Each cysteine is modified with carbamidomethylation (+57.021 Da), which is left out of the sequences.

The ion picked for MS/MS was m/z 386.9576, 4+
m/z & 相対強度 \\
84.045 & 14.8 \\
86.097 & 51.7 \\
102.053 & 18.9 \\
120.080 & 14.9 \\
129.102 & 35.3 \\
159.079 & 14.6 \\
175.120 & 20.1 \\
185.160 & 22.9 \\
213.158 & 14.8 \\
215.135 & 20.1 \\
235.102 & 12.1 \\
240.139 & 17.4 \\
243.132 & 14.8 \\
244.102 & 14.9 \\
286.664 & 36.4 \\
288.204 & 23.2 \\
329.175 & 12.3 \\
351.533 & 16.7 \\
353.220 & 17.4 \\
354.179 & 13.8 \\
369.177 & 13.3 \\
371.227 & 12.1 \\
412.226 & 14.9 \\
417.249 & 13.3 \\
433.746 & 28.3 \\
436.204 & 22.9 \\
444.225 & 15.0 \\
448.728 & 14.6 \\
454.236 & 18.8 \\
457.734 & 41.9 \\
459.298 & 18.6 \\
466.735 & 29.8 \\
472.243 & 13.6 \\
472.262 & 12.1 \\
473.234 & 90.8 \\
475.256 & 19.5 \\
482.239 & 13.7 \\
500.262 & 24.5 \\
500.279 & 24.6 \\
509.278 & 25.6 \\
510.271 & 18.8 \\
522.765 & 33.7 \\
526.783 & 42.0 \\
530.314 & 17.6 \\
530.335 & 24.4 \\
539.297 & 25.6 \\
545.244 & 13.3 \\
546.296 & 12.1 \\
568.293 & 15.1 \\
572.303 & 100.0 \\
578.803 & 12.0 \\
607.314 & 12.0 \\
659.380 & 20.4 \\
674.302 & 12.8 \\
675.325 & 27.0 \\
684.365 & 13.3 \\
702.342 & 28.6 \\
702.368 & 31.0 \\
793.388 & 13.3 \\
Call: KLEELEKEEELR 0.99
PTMs: none
Calculated mass: 1543.8094 Da
Taxon: Homo sapiens
Order taken from the database: K1-E3, E6-K7
Annotation: E-H2O immonium at 84.045 | L/I immonium at 86.097 | y(1)+ at 175.120 | y(2)+ at 288.204 | b(3)-H2O+ at 353.220 | b(3)+ at 371.227 | y(3)+ at 417.249 | y(7)-H2O++ at 457.734 | y(7)++ at 466.735 | b(4)+ at 500.279 | y(4)+ at 546.296 | y(9)-H2O++ at 578.803 | y(5)+ at 675.325

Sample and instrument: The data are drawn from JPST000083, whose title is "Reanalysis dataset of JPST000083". The sample was prepared from Homo sapiens. Recorded for this sample: strain: 414C2 induced pluripotent stem cell line; material: cells. The proteins underwent trypsin digestion. Instrument = TripleTOF 5600.